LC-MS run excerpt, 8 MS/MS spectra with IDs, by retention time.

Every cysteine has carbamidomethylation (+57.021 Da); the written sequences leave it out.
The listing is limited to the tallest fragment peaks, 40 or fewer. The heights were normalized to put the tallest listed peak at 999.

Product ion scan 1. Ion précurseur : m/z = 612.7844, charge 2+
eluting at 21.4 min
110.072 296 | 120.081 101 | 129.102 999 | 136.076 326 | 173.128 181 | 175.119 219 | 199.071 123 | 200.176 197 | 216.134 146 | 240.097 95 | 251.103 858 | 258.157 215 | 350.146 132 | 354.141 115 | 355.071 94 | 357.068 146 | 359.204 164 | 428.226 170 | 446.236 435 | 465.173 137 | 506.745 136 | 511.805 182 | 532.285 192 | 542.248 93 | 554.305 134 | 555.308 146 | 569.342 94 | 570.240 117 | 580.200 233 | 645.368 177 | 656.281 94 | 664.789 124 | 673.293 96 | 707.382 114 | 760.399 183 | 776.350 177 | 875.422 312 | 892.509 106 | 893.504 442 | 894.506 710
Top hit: (-17.03)-QTHDDLTQQR
Assignment confidence: 99%
Identified fragments:
110.072 296 <immonium H> | 120.081 101 <?> | 129.102 999 <?> | 136.076 326 <?> | 173.128 181 <?> | 175.119 219 <y1> | 199.071 123 <?> | 200.176 197 <?> | 216.134 146 <?> | 240.097 95 <?> | 251.103 858 <?> | 258.157 215 <?> | 350.146 132 <b3> | 354.141 115 <internal THD> | 355.071 94 <?> | 357.068 146 <?> | 359.204 164 <?> | 428.226 170 <?> | 446.236 435 <?> | 465.173 137 <b4> | 506.745 136 <y8++> | 511.805 182 <?> | 532.285 192 <y4> | 542.248 93 <?> | 554.305 134 <?> | 555.308 146 <?> | 569.342 94 <?> | 570.240 117 <?> | 580.200 233 <b5> | 645.368 177 <y5> | 656.281 94 <?> | 664.789 124 <?> | 673.293 96 <?> | 707.382 114 <?> | 760.399 183 <y6> | 776.350 177 <?> | 875.422 312 <y7> | 892.509 106 <?> | 893.504 442 <?> | 894.506 710 <?>

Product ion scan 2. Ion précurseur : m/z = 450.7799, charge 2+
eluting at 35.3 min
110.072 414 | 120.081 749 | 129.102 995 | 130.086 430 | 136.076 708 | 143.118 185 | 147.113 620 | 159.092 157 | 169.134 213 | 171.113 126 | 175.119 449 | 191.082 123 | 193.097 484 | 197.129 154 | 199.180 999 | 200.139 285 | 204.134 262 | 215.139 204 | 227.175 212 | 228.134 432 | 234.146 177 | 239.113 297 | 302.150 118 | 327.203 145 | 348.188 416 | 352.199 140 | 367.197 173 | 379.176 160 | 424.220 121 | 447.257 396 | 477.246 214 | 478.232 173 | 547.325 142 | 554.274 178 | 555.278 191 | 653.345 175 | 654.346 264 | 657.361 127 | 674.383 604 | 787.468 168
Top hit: IINIVNSK
Assignment confidence: 99%
Identified fragments:
110.072 414 <?> | 120.081 749 <?> | 129.102 995 <y1-H2O> | 130.086 430 <y1-NH3> | 136.076 708 <?> | 143.118 185 <?> | 147.113 620 <y1> | 159.092 157 <?> | 169.134 213 <?> | 171.113 126 <?> | 175.119 449 <?> | 191.082 123 <?> | 193.097 484 <?> | 197.129 154 <?> | 199.180 999 <a2> | 200.139 285 <?> | 204.134 262 <?> | 215.139 204 <?> | 227.175 212 <b2> | 228.134 432 <?> | 234.146 177 <y2> | 239.113 297 <?> | 302.150 118 <?> | 327.203 145 <internal NIV> | 348.188 416 <y3> | 352.199 140 <?> | 367.197 173 <?> | 379.176 160 <?> | 424.220 121 <?> | 447.257 396 <y4> | 477.246 214 <?> | 478.232 173 <?> | 547.325 142 <?> | 554.274 178 <?> | 555.278 191 <?> | 653.345 175 <?> | 654.346 264 <?> | 657.361 127 <y6-NH3> | 674.383 604 <y6> | 787.468 168 <y7>

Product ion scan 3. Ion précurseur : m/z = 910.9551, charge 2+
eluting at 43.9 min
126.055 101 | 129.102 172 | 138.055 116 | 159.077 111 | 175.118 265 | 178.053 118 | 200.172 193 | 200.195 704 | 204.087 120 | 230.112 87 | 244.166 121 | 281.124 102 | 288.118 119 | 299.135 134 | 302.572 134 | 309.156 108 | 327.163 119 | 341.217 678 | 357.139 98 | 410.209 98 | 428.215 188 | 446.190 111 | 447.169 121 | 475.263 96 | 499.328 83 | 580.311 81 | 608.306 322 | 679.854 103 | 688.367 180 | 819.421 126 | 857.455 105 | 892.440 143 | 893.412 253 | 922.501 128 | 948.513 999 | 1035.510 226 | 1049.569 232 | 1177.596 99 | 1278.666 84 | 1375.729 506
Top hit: SAESAPTQTPPAEAAAPPK
Assignment confidence: 90%
Identified fragments:
126.055 101 <?> | 129.102 172 <y1-H2O> | 138.055 116 <?> | 159.077 111 <b2> | 175.118 265 <?> | 178.053 118 <?> | 200.172 193 <?> | 200.195 704 <?> | 204.087 120 <?> | 230.112 87 <internal TQ> | 244.166 121 <y2> | 281.124 102 <?> | 288.118 119 <b3> | 299.135 134 <?> | 302.572 134 <?> | 309.156 108 <?> | 327.163 119 <?> | 341.217 678 <y3> | 357.139 98 <b4-H2O> | 410.209 98 <?> | 428.215 188 <internal PTQT> | 446.190 111 <b5> | 447.169 121 <?> | 475.263 96 <?> | 499.328 83 <?> | 580.311 81 <y12-H2O++> | 608.306 322 <?> | 679.854 103 <y14-NH3++> | 688.367 180 <y14++> | 819.421 126 <?> | 857.455 105 <?> | 892.440 143 <?> | 893.412 253 <?> | 922.501 128 <?> | 948.513 999 <y10> | 1035.510 226 <?> | 1049.569 232 <y11> | 1177.596 99 <?> | 1278.666 84 <y13> | 1375.729 506 <y14>

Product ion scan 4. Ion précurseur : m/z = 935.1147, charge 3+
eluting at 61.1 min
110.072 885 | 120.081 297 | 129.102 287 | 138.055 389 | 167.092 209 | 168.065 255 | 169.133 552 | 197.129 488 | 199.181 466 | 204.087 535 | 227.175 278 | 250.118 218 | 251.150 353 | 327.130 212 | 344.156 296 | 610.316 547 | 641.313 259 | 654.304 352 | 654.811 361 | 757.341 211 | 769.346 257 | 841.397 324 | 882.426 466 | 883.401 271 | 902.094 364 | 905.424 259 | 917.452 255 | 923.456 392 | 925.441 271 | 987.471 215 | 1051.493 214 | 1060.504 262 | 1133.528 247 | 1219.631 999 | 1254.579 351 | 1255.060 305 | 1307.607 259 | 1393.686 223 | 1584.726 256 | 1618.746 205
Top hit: VPVDQYESCNLAHAPPHMVVTSHSK
Assignment confidence: 90%
Identified fragments:
110.072 885 <immonium H> | 120.081 297 <?> | 129.102 287 <y1-H2O> | 138.055 389 <?> | 167.092 209 <?> | 168.065 255 <?> | 169.133 552 <a2> | 197.129 488 <b2> | 199.181 466 <?> | 204.087 535 <?> | 227.175 278 <?> | 250.118 218 <?> | 251.150 353 <?> | 327.130 212 <?> | 344.156 296 <?> | 610.316 547 <y11++> | 641.313 259 <?> | 654.304 352 <?> | 654.811 361 <?> | 757.341 211 <b13++> | 769.346 257 <?> | 841.397 324 <b15++> | 882.426 466 <?> | 883.401 271 <?> | 902.094 364 <y24+++> | 905.424 259 <?> | 917.452 255 <?> | 923.456 392 <?> | 925.441 271 <?> | 987.471 215 <?> | 1051.493 214 <y19++> | 1060.504 262 <?> | 1133.528 247 <?> | 1219.631 999 <y11> | 1254.579 351 <y22++> | 1255.060 305 <?> | 1307.607 259 <?> | 1393.686 223 <?> | 1584.726 256 <b14> | 1618.746 205 <?>

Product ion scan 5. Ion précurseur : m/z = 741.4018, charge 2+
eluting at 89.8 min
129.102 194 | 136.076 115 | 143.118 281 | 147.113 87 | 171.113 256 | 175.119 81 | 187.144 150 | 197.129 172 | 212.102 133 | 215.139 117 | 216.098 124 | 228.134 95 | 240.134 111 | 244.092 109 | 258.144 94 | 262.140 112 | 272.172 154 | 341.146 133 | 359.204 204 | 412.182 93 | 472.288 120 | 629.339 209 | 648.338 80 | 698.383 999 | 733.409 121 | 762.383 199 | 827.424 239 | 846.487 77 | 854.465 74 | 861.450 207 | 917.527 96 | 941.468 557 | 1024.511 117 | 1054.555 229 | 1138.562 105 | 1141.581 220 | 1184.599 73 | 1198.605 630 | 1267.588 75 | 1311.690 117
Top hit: GIIGSLNEPELSPR
Assignment confidence: 99%
Identified fragments:
129.102 194 <?> | 136.076 115 <?> | 143.118 281 <a2> | 147.113 87 <?> | 171.113 256 <b2> | 175.119 81 <y1> | 187.144 150 <?> | 197.129 172 <?> | 212.102 133 <?> | 215.139 117 <?> | 216.098 124 <internal NE-CO> | 228.134 95 <internal LN> | 240.134 111 <internal IGS-H2O> | 244.092 109 <internal NE> | 258.144 94 <internal IGS> | 262.140 112 <?> | 272.172 154 <y2> | 341.146 133 <internal NEP> | 359.204 204 <y3> | 412.182 93 <?> | 472.288 120 <y4> | 629.339 209 <?> | 648.338 80 <?> | 698.383 999 <y6> | 733.409 121 <?> | 762.383 199 <?> | 827.424 239 <y7> | 846.487 77 <?> | 854.465 74 <?> | 861.450 207 <?> | 917.527 96 <?> | 941.468 557 <y8> | 1024.511 117 <?> | 1054.555 229 <y9> | 1138.562 105 <?> | 1141.581 220 <y10> | 1184.599 73 <?> | 1198.605 630 <y11> | 1267.588 75 <?> | 1311.690 117 <y12>
Probable second peptide in the scan: LTENYVNCLLDK (2+, m/z 741.37): 147.11 -> y1, 215.14 -> b2, 262.14 -> y2, 648.34 -> y5, 762.38 -> y6, 861.45 -> y7, 1024.51 -> y8, 1138.56 -> y9

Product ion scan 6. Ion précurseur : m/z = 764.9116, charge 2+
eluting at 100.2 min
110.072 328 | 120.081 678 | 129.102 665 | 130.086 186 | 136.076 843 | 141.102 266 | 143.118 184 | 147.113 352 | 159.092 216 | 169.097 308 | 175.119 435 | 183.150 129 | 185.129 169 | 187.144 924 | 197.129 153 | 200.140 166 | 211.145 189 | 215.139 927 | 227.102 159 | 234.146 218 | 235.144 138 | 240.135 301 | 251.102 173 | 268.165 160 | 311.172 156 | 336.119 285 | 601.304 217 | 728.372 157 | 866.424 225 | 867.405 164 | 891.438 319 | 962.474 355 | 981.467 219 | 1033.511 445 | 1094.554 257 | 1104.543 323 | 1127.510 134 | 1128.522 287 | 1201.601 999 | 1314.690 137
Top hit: TILPAAAYNIYYR
Assignment confidence: 99%
Identified fragments:
110.072 328 <?> | 120.081 678 <?> | 129.102 665 <?> | 130.086 186 <?> | 136.076 843 <immonium Y> | 141.102 266 <internal PA-CO> | 143.118 184 <?> | 147.113 352 <?> | 159.092 216 <?> | 169.097 308 <internal PA> | 175.119 435 <y1> | 183.150 129 <internal LP-CO> | 185.129 169 <?> | 187.144 924 <a2> | 197.129 153 <b2-H2O> | 200.140 166 <?> | 211.145 189 <internal LP> | 215.139 927 <b2> | 227.102 159 <?> | 234.146 218 <?> | 235.144 138 <?> | 240.135 301 <internal PAA> | 251.102 173 <?> | 268.165 160 <?> | 311.172 156 <internal PAAA> | 336.119 285 <?> | 601.304 217 <y10++> | 728.372 157 <y5> | 866.424 225 <?> | 867.405 164 <?> | 891.438 319 <y6> | 962.474 355 <y7> | 981.467 219 <?> | 1033.511 445 <y8> | 1094.554 257 <?> | 1104.543 323 <y9> | 1127.510 134 <?> | 1128.522 287 <?> | 1201.601 999 <y10> | 1314.690 137 <y11>

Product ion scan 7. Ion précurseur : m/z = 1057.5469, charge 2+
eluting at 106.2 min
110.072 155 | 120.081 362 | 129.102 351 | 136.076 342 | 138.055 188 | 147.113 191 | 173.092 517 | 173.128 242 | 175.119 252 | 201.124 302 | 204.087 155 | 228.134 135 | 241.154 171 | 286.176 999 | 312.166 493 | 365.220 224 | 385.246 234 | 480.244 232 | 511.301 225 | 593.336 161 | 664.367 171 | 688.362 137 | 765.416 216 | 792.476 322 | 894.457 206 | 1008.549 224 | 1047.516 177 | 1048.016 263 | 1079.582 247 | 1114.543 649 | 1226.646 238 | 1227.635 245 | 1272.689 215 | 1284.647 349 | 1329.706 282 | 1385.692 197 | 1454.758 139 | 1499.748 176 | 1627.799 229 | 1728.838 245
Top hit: TAIVTGANTGIGYETALDFAK selected as M+1
Assignment confidence: 90%
Identified fragments:
110.072 155 <?> | 120.081 362 <immonium F> | 129.102 351 <y1-H2O> | 136.076 342 <immonium Y> | 138.055 188 <?> | 147.113 191 <y1> | 173.092 517 <b2> | 173.128 242 <?> | 175.119 252 <?> | 201.124 302 <y2-NH3> | 204.087 155 <?> | 228.134 135 <internal GIG> | 241.154 171 <?> | 286.176 999 <b3> | 312.166 493 <?> | 365.220 224 <y3> | 385.246 234 <b4> | 480.244 232 <y4> | 511.301 225 <?> | 593.336 161 <y5> | 664.367 171 <y6> | 688.362 137 <?> | 765.416 216 <y7> | 792.476 322 <?> | 894.457 206 <y8> | 1008.549 224 <?> | 1047.516 177 <?> | 1048.016 263 <?> | 1079.582 247 <?> | 1114.543 649 <y10> | 1226.646 238 <?> | 1227.635 245 <y11> | 1272.689 215 <?> | 1284.647 349 <y12> | 1329.706 282 <?> | 1385.692 197 <y13> | 1454.758 139 <?> | 1499.748 176 <y14> | 1627.799 229 <y16> | 1728.838 245 <y17>

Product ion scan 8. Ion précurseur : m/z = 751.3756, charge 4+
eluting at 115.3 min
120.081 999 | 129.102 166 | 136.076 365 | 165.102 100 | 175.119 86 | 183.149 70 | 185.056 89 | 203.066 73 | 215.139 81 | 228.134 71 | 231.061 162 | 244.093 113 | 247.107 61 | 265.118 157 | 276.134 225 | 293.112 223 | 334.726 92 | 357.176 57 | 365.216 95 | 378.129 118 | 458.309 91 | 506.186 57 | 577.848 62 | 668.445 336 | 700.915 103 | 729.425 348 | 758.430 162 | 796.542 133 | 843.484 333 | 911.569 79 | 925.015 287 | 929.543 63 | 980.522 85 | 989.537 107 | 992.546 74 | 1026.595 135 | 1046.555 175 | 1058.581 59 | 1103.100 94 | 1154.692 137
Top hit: DDFQYELNEYGIDFVKDDKPIVLAR
Assignment confidence: 99%
Identified fragments:
120.081 999 <immonium F> | 129.102 166 <?> | 136.076 365 <immonium Y> | 165.102 100 <?> | 175.119 86 <y1> | 183.149 70 <?> | 185.056 89 <?> | 203.066 73 <a2> | 215.139 81 <?> | 228.134 71 <internal LN> | 231.061 162 <b2> | 244.093 113 <internal NE> | 247.107 61 <?> | 265.118 157 <internal YE-CO> | 276.134 225 <internal FQ> | 293.112 223 <internal YE> | 334.726 92 <y6++> | 357.176 57 <internal ELN> | 365.216 95 <?> | 378.129 118 <b3> | 458.309 91 <y4> | 506.186 57 <b4> | 577.848 62 <y10++> | 668.445 336 <y6> | 700.915 103 <y12++> | 729.425 348 <?> | 758.430 162 <y13++> | 796.542 133 <y7> | 843.484 333 <y15++> | 911.569 79 <y8> | 925.015 287 <y16++> | 929.543 63 <?> | 980.522 85 <y17-H2O++> | 989.537 107 <y17++> | 992.546 74 <?> | 1026.595 135 <y9> | 1046.555 175 <y18++> | 1058.581 59 <?> | 1103.100 94 <y19++> | 1154.692 137 <y10>

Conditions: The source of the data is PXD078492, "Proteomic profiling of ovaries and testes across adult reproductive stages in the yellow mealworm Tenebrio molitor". The sample under study is from Tenebrio molitor. Recorded for this sample: material: ovary; time: 1 days post-eclosion. The digestion used trypsin. Precursors were fragmented using HCD; instrument: Q Exactive HF.